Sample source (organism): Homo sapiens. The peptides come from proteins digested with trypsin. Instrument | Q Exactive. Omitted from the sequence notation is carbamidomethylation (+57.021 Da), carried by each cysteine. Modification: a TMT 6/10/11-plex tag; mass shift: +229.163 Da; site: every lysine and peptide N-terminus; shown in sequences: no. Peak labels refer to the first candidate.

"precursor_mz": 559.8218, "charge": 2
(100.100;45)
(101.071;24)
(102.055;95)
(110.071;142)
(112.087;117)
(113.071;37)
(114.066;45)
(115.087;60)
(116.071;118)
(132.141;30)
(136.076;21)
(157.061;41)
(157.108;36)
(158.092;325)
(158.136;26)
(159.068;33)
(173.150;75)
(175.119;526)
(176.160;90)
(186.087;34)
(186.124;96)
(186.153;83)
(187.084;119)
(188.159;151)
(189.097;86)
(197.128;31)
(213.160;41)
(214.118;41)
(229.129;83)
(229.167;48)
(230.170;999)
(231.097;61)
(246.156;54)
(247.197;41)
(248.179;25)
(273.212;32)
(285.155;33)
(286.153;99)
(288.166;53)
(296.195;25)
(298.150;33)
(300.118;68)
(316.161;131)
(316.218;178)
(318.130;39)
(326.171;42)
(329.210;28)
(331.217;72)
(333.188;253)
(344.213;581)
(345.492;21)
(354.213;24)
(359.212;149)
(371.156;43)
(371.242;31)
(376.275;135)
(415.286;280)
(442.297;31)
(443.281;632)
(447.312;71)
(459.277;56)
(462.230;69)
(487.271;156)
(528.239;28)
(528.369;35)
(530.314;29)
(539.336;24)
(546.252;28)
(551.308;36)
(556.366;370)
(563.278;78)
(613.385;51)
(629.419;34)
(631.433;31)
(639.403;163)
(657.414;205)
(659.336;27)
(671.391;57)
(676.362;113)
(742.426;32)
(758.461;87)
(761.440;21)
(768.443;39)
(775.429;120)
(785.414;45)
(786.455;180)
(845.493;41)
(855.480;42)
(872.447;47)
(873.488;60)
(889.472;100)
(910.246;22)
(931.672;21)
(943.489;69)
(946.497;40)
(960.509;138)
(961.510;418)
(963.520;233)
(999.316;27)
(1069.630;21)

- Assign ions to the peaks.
  imm. E = 102.055; imm. R-NH3 = 112.087; y(1)-H2O = 157.108; y(1)-NH3 = 158.092; y(1) = 175.119; internal VL = 213.160; y(2)-NH3 = 229.129; cleaved tag = 230.170; internal TE = 231.097; y(2) = 246.156; internal TES-H2O = 300.118; y(3)-NH3 = 316.161; a(1) = 316.218; internal TES = 318.130; y(3) = 333.188; b(1) = 344.213; a(2) = 415.286; b(2) = 443.281; y(4) = 462.230; a(3) = 528.369; b(3)-NH3 = 539.336; y(5)-NH3 = 546.252; p-NH3++ = 551.308; b(3) = 556.366; y(5) = 563.278; a(4) = 629.419; b(4)-H2O = 639.403; b(4) = 657.414; y(6)-NH3 = 659.336; y(6) = 676.362; a(5) = 758.461; b(5)-H2O = 768.443; y(7) = 775.429; b(5) = 786.455; a(6) = 845.493; b(6)-H2O = 855.480; b(6) = 873.488

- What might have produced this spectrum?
  NVLTESAR
Posterior probability: 0.99